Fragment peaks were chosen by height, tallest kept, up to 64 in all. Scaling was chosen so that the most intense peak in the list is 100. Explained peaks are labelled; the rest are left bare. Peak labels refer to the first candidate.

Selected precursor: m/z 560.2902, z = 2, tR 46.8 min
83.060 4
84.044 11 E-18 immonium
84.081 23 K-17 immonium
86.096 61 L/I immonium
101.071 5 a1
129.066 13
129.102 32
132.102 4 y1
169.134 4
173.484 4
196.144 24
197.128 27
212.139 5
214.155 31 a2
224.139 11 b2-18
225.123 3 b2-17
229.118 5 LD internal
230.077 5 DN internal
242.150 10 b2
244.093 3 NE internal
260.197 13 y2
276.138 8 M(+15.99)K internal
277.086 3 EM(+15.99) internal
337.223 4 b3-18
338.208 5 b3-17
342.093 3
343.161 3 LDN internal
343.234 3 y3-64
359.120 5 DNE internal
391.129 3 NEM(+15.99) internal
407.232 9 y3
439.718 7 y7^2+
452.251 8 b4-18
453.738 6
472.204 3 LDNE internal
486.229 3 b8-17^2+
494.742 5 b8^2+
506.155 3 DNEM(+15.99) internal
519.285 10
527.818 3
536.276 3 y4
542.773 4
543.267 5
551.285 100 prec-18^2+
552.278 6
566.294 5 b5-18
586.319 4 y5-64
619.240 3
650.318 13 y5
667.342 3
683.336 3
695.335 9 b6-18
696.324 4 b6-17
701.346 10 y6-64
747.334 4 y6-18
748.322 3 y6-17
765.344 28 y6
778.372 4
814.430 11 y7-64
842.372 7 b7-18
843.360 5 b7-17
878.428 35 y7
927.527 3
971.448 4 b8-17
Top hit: QILDNEM(+15.99)KL, probability 99%
Mods: oxidation on M7 | Monoisotopic mass: 1118.5642 Da | Precursor error: +1.5 ppm | Matched intensity: 75% | Backbone bonds with an ion: 7 of 8 | Source protein: Thioredoxin reductase-like selenoprotein T (SELENOT, P62341) | Residues: 175-183 | Protein's organism: Homo sapiens | Neutral mass: 1118.566 Da | Residues whose order the peaks leave open: Q1-I2

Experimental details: Derived from Homo sapiens. The sample: run type: fraction series; strain: SK-N-MC expressing HLA-A*02:01; material: cells; health: Ewing sarcoma; treatment: interferon gamma; dose: 100 IU/mL; time: 24 h; extract: HLA class I peptides (bb7.2 immunoprecipitation); fraction: 1. The analysis was done without digesting the sample with a protease. The peptide ions were fragmented by HCD; the mass spectrometer was Orbitrap Fusion.